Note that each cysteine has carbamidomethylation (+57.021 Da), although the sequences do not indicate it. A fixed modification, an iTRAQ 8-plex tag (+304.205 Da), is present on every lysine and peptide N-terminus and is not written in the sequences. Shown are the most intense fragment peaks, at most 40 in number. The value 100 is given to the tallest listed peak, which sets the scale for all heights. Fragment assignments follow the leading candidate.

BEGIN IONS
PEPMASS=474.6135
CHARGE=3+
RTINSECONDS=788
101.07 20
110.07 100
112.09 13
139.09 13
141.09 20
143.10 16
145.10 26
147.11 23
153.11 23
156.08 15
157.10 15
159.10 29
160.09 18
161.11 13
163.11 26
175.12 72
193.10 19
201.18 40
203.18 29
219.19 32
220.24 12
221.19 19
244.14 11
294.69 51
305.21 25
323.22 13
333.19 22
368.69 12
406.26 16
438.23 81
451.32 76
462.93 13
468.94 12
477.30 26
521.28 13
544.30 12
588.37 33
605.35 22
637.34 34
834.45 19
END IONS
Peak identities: 451.32 y1; 588.37 y2; 294.69 y2 2+; 406.26 b1; 477.30 b2; 605.35 b3; 834.45 b5; 468.94 precursor-NH3 3+; 101.07 imm Q; 110.07 imm H; 305.21 cleaved tag
Peptide matches:
1. TAQTQHK	0.98
Modified residues: only the fixed ones; Formula: C47[13C]14H104N18[15N]2O18; Theoretical neutral mass: 1420.8248 Da; Matched intensity: 37%; Source protein: Putative ribosome-binding protein 1-like isoform X11 (C7M84_012482, A0A423UA04); Protein positions: 563-569; Protein's organism: Penaeus vannamei; Observed mass: 1420.819 Da; Stretches of unproven order: T4-Q5

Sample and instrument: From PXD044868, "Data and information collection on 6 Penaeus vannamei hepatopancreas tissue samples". The sample was prepared from Penaeus vannamei. For digestion, trypsin was used. The peptides were measured on Q Exactive HF.